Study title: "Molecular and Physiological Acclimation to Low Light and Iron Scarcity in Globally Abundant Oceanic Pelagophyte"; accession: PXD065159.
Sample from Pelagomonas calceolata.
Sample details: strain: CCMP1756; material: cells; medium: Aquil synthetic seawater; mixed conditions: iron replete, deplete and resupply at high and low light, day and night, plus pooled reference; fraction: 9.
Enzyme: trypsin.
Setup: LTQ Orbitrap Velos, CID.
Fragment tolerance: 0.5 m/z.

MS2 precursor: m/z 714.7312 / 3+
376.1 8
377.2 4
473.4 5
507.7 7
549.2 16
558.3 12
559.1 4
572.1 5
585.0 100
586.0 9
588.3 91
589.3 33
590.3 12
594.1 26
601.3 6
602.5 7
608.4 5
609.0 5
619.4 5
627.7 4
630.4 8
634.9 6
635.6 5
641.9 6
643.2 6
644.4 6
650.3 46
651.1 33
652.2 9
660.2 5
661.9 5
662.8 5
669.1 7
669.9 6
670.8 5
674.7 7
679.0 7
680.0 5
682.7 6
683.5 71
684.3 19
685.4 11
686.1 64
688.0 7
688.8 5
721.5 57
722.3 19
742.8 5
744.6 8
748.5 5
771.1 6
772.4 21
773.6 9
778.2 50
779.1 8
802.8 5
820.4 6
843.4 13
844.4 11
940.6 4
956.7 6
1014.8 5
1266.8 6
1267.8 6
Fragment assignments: 588.3 -> y5, 772.4 -> y7 +AL, 843.4 -> y8 +A, 956.7 -> y9 +L, 771.1 -> y15^2, 820.4 -> y16^2 +V, 558.3 -> b9^2, 594.1 -> b10^2 +A, 686.1 -> b12^2 +LA, 721.5 -> b13^2 +A, 778.2 -> b14^2 +L, 683.5 -> y6-H2O, 549.2 -> b9-H2O^2, 585.0 -> b10-H2O^2, 650.3 -> b11^2 or y13^2, 589.3 -> y5 isotope, 684.3 -> y6-H2O isotope, 773.6 -> y7 isotope
Best match: (tmt)-DASVLEAVTALAALPMNAR (confidence 90%)
Modified residues: a TMT 6/10/11-plex tag on the N-terminus | Matched intensity: 67% | Backbone bonds with an ion: 8 of 18 | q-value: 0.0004 | Source protein: BEACH domain-containing protein (PCAL00307_LOCUS9286, A0A7S4E6L2) | Protein positions: 593-611 | Measured neutral mass: 2141.172 Da | Residues the ladder does not order: D1-S3, L5-T9, P15-R19